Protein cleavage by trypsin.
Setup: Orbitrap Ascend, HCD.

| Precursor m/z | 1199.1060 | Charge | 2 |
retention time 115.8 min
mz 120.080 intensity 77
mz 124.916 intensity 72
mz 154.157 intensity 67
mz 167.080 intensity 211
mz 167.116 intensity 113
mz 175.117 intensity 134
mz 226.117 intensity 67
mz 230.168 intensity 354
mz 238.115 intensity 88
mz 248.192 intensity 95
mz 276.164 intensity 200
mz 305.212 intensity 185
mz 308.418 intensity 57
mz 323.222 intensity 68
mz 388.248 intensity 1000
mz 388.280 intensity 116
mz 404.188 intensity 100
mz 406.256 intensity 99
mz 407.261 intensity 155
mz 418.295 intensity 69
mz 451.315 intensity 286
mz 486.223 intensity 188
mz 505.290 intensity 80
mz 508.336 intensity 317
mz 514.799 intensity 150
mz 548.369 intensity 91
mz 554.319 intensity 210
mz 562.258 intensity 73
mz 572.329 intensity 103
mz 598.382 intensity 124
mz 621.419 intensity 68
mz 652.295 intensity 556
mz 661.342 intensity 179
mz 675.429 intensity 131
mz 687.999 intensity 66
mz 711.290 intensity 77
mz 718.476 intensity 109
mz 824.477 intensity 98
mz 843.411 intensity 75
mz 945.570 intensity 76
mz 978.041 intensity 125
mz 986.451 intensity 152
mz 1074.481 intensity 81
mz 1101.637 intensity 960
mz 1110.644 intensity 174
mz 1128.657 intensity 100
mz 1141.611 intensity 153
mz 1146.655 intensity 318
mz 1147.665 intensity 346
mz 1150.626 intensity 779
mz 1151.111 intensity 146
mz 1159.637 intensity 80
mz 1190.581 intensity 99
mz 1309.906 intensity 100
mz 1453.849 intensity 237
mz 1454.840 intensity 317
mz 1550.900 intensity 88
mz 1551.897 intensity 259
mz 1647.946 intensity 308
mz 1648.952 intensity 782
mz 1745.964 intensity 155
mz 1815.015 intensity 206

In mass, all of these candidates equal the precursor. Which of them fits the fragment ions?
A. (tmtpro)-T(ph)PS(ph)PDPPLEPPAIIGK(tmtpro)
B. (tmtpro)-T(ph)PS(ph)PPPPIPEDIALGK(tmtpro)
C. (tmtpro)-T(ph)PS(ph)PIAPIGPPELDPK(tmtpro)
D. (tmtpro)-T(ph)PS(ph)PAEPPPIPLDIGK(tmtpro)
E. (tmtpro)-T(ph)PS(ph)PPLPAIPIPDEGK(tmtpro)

Answer B: (tmtpro)-T(ph)PS(ph)PPPPIPEDIALGK(tmtpro).

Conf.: 99%
Fragment annotation: 305.21 -> cleaved tag; 451.32 -> y1; 486.22 -> b1; 508.34 -> y2; 621.42 -> y3; 652.30 -> b3-98; 675.43 -> y4-17; 824.48 -> y13^2; 1128.66 -> y8-18; 1146.66 -> y8; 1147.67 -> y8 M+1; 1453.85 -> y11; 1454.84 -> y11 M+1; 1550.90 -> y12; 1647.95 -> y13